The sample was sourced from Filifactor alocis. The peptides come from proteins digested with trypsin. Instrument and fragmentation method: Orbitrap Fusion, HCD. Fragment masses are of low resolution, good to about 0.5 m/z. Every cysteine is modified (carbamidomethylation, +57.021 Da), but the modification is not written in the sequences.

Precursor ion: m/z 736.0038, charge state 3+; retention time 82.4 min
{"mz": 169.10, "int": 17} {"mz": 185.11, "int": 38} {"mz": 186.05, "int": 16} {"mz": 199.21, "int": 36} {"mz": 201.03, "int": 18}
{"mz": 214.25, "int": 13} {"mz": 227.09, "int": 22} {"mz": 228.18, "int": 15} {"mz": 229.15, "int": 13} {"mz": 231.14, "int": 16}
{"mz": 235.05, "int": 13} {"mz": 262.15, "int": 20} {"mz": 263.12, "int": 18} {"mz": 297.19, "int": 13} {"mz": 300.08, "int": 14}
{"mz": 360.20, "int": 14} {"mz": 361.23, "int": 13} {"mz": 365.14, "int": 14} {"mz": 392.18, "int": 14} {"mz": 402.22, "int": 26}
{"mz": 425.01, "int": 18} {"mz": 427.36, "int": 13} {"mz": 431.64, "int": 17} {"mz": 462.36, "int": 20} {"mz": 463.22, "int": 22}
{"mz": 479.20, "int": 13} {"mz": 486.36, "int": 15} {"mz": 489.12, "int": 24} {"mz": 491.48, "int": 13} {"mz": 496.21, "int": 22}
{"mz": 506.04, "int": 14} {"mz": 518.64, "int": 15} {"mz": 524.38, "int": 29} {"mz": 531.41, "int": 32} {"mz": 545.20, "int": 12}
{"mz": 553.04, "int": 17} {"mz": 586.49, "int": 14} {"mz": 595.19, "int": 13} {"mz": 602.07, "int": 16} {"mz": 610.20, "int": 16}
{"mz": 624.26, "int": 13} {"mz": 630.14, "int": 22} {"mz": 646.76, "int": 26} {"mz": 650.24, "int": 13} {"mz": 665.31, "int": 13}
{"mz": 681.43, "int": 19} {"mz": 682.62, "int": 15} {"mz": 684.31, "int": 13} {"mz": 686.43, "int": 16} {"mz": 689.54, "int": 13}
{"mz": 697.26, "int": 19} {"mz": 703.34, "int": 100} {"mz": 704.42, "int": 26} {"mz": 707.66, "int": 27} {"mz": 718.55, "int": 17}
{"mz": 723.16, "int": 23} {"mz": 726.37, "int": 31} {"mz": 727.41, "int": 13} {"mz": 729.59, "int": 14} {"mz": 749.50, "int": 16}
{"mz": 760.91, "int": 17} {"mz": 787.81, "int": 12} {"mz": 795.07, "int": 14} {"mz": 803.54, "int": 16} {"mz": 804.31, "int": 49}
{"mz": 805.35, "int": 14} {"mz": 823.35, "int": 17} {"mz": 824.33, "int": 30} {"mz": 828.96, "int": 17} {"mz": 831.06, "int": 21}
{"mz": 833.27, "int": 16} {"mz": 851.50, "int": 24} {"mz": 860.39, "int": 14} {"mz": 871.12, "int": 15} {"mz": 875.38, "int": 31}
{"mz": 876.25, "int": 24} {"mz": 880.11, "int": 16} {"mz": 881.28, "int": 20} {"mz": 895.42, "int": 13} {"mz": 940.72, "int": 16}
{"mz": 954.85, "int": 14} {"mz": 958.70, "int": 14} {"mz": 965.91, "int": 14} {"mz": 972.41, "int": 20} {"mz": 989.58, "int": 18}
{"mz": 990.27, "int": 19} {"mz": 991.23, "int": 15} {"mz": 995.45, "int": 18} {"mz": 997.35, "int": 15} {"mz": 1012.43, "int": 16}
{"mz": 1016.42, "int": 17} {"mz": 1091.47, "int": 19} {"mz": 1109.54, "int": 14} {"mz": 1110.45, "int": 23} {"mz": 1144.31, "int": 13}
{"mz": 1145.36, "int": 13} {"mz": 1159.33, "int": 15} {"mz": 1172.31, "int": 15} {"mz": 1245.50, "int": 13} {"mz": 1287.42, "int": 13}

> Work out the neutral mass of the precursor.
Neutral mass: 2204.990 Da; formula: (m/z − 1.00728) × 3.

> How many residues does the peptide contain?
20 residues long.

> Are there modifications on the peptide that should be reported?
None to report.

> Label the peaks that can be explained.
  402.22 y3+ +LNR
  531.41 y4+ +E
  703.34 y6+ +GD
  804.31 y7+ +T
  875.38 y8+ +A
  990.27 y9+ +D
  1091.47 y10+ +T
  262.15 b3+ +GGF
  524.38 b5+ +YV
  1016.42 b19++
  704.42 y6+ M+1
  805.35 y7+ M+1
  991.23 y9+ M+1

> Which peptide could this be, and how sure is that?
GGFYVVYEAETDATGDELNR
Confidence in the match: confident, 99%

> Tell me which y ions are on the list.
y3, y4, y6, y7, y8, y9 and y10.

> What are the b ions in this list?
b3, b5 and b19.